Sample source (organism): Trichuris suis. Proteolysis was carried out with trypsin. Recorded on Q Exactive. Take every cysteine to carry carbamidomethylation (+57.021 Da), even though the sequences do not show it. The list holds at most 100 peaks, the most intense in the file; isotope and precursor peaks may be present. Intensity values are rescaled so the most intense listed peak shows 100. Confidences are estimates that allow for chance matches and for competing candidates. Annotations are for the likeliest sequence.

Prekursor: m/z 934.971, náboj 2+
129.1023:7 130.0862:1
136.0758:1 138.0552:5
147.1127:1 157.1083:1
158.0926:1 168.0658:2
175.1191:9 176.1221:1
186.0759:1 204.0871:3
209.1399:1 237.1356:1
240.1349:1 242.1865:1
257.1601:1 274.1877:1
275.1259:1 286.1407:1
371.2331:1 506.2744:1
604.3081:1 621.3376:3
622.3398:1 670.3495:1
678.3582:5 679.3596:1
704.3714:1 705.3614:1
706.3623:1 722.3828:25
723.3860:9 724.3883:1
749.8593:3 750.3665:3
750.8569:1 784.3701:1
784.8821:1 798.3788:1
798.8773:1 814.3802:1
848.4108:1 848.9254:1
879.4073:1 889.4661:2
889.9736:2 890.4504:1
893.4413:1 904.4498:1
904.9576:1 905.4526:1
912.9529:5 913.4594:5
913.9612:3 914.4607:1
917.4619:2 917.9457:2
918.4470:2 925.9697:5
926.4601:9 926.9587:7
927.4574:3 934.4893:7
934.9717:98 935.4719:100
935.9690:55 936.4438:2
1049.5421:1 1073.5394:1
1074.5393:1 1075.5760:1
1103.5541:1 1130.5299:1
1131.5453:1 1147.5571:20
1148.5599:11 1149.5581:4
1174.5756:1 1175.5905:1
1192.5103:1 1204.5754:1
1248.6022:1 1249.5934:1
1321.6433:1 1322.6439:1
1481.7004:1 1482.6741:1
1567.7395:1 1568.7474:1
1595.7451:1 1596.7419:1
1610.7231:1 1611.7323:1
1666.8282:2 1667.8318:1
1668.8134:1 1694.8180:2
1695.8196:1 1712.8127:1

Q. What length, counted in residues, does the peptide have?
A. The peptide has 15 residues.

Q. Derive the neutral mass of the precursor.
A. 1867.927 Da, the result of (m/z minus 1.00728) times 2.

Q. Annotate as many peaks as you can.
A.
y1 175.1191
y2 274.1877
y5 621.3376
y6 722.3828
y12^2 749.8593
y13^2 814.3802
b2 242.1865
b3 371.2331
b9 1147.5571
b10 1248.6022
b13 1595.7451
b13^2 798.3788
b14 1694.8180
y1-H2O 157.1083
y1-NH3 158.0926
y2-NH3 257.1601
y4-H2O 506.2744
y5-NH3 604.3081
y6-H2O 704.3714
y6-NH3 705.3614
y9-NH3 1073.5394
y10-NH3 1174.5756
y11-NH3 1321.6433
y13-NH3 1610.7231
b7-H2O 917.4619
b9-NH3 1130.5299
a14 1666.8282
precursor-H2O^2 925.9697
precursor-NH3^2 926.4601
precursor^2 934.9717
internal TPS 286.1407
immonium Y 136.0758
y1 M+1 176.1221
y5 M+1 622.3398
y6-NH3 M+1 706.3623
y6 M+1 723.3860
y6 M+2 724.3883
y12^2 M+1 750.3665
b13^2 M+1 798.8773
precursor-NH3^2 M+1 926.9587
precursor-NH3^2 M+2 927.4574
precursor^2 M+1 935.4719
precursor^2 M+2 935.9690
y9-NH3 M+1 1074.5393
b9 M+1 1148.5599
b9 M+2 1149.5581
y11-NH3 M+1 1322.6439
b13 M+1 1596.7419
y13-NH3 M+1 1611.7323
a14 M+1 1667.8318
b14 M+1 1695.8196

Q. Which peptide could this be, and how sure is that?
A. LKQ[+0.9840]CFTRPDTPSYVR, 0.99

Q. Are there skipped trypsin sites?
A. No cut occurred after K2, so the count is 1.

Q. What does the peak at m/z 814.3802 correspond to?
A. m/z 814.3802 is identified as y13^2, representing the last 13 residues (QCFTRPDTPSYVR), charge 2+.

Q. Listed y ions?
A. y1, y2, y5, y6, y12 and y13.